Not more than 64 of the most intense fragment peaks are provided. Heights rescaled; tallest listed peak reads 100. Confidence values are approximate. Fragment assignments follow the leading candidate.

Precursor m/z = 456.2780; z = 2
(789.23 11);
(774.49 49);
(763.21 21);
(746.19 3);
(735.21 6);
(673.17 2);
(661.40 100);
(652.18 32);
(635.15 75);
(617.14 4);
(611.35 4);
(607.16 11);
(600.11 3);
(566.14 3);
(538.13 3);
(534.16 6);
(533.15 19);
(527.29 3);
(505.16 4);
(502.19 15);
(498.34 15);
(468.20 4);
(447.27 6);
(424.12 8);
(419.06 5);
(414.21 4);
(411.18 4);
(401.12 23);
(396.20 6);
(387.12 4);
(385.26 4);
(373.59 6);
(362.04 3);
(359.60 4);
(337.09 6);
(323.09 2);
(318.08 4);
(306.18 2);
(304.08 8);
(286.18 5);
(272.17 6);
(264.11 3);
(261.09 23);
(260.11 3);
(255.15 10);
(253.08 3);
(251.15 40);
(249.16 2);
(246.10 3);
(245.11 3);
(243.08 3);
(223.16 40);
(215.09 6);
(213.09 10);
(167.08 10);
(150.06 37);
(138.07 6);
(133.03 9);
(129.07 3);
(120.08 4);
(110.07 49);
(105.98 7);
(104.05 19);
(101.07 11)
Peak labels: 272.17 = y2+ +PR | 385.26 = y3+ +I | 498.34 = y4+ +I | 661.40 = y5+ +Y | 774.49 = y6+ +L | 251.15 = b2+ +HL | 414.21 = b3+ +Y | 527.29 = b4+ +I | 255.15 = y2-NH3+ | 396.20 = b3-H2O+ | 223.16 = a2+ | 447.27 = parent-H2O++ | 110.07 = imm. H
Call: HLYIIPR
Confidence: 0.98
Modifications: none
Elemental formula: C44H70N12O9
Monoisotopic mass: 910.5389 Da
Bonds covered: 5 of 6
Precursor neutral mass: 910.541 Da
Termini: one end was not made by the enzyme
Order taken from the database: P6-R7

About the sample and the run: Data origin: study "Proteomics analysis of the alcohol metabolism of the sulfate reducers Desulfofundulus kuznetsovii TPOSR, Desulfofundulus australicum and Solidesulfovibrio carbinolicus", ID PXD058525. enzyme=trypsin. Spectra were acquired by HCD fragmentation; the instrument was Orbitrap Exploris 480.